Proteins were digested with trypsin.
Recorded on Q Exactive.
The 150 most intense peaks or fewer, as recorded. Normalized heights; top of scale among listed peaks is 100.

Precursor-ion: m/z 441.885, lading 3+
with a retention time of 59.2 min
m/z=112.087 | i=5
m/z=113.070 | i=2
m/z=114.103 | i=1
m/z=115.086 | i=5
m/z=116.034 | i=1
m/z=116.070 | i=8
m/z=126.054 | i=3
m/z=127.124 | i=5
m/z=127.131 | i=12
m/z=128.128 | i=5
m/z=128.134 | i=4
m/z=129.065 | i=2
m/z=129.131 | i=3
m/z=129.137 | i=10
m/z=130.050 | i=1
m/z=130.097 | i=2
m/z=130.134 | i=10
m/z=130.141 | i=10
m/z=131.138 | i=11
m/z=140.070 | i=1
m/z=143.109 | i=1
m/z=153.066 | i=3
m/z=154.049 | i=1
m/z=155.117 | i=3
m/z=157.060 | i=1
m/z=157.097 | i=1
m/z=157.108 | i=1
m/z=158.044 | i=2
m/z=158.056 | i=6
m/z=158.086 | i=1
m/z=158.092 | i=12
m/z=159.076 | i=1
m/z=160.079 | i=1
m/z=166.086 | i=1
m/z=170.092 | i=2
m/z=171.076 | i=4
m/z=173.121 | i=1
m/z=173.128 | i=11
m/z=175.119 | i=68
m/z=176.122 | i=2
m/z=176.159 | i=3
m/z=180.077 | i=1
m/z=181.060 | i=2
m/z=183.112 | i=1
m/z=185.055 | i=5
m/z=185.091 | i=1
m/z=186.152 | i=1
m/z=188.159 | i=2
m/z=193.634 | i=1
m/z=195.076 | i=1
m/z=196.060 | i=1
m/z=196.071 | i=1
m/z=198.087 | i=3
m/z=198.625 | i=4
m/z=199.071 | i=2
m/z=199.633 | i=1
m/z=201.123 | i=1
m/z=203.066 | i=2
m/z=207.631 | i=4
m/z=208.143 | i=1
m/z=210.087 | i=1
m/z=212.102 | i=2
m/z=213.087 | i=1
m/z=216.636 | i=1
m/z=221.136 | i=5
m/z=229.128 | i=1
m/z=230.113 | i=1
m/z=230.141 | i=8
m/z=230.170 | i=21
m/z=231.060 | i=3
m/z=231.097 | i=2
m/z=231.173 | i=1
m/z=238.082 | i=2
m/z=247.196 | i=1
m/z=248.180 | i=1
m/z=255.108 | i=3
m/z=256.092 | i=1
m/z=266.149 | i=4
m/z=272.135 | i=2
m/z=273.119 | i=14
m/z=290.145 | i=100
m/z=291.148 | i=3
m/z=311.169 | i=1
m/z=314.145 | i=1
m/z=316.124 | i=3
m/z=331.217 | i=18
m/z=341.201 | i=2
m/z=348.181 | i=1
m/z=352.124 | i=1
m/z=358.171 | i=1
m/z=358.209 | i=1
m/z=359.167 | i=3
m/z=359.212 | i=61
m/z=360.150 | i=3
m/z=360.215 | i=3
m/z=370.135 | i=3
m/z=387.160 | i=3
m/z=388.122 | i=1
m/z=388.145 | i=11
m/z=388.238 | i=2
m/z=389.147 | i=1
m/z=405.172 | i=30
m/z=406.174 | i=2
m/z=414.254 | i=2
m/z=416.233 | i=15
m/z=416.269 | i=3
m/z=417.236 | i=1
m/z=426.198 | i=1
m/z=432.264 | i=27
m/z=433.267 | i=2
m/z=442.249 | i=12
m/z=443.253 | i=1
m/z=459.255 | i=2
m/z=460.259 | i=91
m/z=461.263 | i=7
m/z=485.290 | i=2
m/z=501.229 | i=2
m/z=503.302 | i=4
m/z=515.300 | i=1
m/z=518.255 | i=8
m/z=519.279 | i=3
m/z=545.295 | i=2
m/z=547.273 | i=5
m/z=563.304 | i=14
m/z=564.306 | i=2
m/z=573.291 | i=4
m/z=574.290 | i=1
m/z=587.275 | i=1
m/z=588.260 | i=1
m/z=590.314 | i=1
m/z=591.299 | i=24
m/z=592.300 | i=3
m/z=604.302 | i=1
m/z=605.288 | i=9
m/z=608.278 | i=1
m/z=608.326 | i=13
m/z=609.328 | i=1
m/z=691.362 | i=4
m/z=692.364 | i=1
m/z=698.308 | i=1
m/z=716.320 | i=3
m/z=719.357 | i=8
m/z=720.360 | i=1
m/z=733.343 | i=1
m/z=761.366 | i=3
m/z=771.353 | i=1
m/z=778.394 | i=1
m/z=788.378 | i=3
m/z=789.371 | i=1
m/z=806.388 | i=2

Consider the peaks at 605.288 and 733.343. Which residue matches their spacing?
That is a gap of 128.055, so it matches glutamine (Q) (residue mass 128.059).

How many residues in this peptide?
The peptide is 9 residues long.

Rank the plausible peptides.
[TMT6plex]-ETMQSLN[Deamidated]DR
Confidence: 99%
Competing matches: none found

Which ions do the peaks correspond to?
290.145 is y2+ | 460.259 is b2+ | 175.119 is y1+ | 359.212 is b1+ | 405.172 is y3+ | 432.264 is a2+ | 591.299 is b3+ | 230.170 is intact tag | 331.217 is a1+ | 563.304 is a3+ | 273.119 is y2-NH3+ | 158.092 is y1-NH3+ | 127.131 is reporter | 388.145 is y3-NH3+ | 131.138 is reporter | 173.128 is internal-SL-CO | 129.137 is reporter | 130.134 is reporter | 130.141 is reporter | 605.288 is y5+ | 719.357 is b4+ | 518.255 is y4+ | 461.263 is b2+ 13C | 112.087 is imm R-NH3 | 128.128 is reporter | 127.124 is reporter | 573.291 is b3-H2O+ | 128.134 is reporter | 691.362 is a4+ | 788.378 is b5-H2O+ | 291.148 is y2+ 13C | 360.215 is b1+ 13C | 129.131 is reporter | 231.060 is internal-N[Deamidated]D | 387.160 is y3-H2O+ | 592.300 is b3+ 13C | 716.320 is y6-NH3+ | 272.135 is y2-H2O+ | 806.388 is b5+ | 433.267 is a2+ 13C | 406.174 is y3+ 13C | 501.229 is y4-NH3+ | 176.122 is y1+ 13C | 203.066 is internal-N[Deamidated]D-CO | 564.306 is a3+ 13C | 358.171 is y6-H2O++ | 157.108 is y1-H2O+ | 778.394 is a5+ | 389.147 is y3-NH3+ 13C | 201.123 is internal-SL | 720.360 is b4+ 13C | 733.343 is y6+ | 231.173 is intact tag 13C | 588.260 is y5-NH3+ | 183.112 is internal-SL-H2O | 587.275 is y5-H2O+ | 692.364 is a4+ 13C | 574.290 is b3-H2O+ 13C

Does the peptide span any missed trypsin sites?
Zero missed sites.

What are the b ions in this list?
b1, b2, b3, b4 and b5.

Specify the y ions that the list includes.
y1, y2, y3, y4, y5 and y6.